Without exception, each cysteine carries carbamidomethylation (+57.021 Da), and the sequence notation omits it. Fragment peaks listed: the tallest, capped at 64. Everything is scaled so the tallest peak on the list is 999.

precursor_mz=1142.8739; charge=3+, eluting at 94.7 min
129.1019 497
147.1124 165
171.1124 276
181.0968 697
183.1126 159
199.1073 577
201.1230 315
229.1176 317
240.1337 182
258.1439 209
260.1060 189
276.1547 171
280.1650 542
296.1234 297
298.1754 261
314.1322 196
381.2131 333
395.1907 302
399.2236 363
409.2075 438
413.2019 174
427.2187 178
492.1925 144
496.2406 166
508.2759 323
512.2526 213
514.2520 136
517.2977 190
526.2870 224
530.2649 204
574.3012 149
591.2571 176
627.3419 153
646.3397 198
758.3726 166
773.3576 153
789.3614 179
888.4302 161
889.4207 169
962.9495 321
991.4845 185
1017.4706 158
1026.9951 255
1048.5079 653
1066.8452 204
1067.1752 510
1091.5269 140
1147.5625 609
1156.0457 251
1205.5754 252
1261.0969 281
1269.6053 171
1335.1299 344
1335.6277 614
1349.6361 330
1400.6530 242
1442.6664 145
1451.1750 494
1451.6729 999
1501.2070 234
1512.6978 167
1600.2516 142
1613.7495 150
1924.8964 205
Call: IDPTVTMMQVEEKPDVTYSDVGGCKEQIEK
ID confidence: 0.99
Chemical formula: C145H236N36O53S3 | Calculated monoisotopic mass: 3425.6041 Da | Precursor error: -1.2 ppm | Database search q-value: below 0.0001 | Species: Mus musculus | Observed mass: 3425.600 Da
Ion assignments: 129.1019 [y1-H2O], 147.1124 [y1], 171.1124 [PT-CO internal], 181.0968 [PT-H2O internal], 199.1073 [PT internal], 201.1230 [a2], 229.1176 [b2], 258.1439 [y2-H2O], 260.1060 [MQ internal], 276.1547 [y2], 296.1234 [DPT-H2O internal], 298.1754 [a3], 314.1322 [DPT internal], 399.2236 [a4], 409.2075 [b4-H2O], 413.2019 [DPTV internal], 427.2187 [b4], 492.1925 [TMMQ internal], 496.2406 [y8^2+], 508.2759 [b5-H2O], 517.2977 [y4], 526.2870 [b5], 530.2649 [PTVTM internal], 574.3012 [y10^2+], 627.3419 [b6], 646.3397 [y5], 758.3726 [b7], 889.4207 [b8], 962.9495 [y17^2+], 991.4845 [y8], 1017.4706 [b9], 1026.9951 [y18^2+], 1048.5079 [y9], 1066.8452 [y28^3+], 1067.1752 [y28^3+ isotope], 1091.5269 [y19^2+], 1147.5625 [y10], 1156.0457 [y20^2+], 1205.5754 [y21^2+], 1261.0969 [y22-NH3^2+], 1269.6053 [y22^2+], 1335.1299 [y23^2+], 1335.6277 [y23^2+ isotope], 1349.6361 [y12], 1400.6530 [y24^2+], 1442.6664 [y25-NH3^2+], 1451.1750 [y25^2+], 1451.6729 [y25^2+ isotope], 1512.6978 [y13], 1613.7495 [y14], 1924.8964 [y17]

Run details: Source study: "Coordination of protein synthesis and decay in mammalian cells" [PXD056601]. Source organism: Mus musculus. The digesting enzyme was trypsin. Acquisition details: instrument Orbitrap Exploris 480, fragmentation HCD.